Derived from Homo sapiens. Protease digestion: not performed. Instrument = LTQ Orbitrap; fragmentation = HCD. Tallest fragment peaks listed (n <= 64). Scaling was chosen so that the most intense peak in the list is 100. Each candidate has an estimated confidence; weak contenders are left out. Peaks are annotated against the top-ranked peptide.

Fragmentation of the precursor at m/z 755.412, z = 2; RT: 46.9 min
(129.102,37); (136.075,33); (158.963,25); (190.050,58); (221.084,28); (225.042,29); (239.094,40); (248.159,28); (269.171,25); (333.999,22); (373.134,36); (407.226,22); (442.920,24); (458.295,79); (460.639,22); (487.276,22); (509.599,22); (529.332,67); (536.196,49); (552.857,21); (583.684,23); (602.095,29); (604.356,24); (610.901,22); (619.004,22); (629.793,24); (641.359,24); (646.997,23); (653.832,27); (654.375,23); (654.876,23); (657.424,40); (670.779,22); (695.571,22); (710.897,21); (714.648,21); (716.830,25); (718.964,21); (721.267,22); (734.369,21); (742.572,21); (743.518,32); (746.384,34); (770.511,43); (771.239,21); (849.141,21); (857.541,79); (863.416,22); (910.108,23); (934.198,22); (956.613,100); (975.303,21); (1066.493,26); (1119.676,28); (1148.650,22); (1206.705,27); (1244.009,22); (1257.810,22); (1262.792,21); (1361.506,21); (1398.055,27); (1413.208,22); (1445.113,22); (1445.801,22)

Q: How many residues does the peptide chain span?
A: Number of residues: 14.

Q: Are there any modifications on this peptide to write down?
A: None.

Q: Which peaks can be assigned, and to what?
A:
129.102	y1-18
136.075	Imm-Y
248.159	y2
373.134	b4-18
458.295	y4
529.332	y5
536.196	b5-18
654.375	y12^2
654.876	y12^2+i
657.424	y6
770.511	y7
857.541	y8
956.613	y9
1119.676	y10
1206.705	y11

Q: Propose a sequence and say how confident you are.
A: SDTSYVSLKAPLTK [confident]

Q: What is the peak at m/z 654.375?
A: The ion y12^2 gives the peak at m/z 654.375; it corresponds to the last 12 residues (TSYVSLKAPLTK), charge 2+.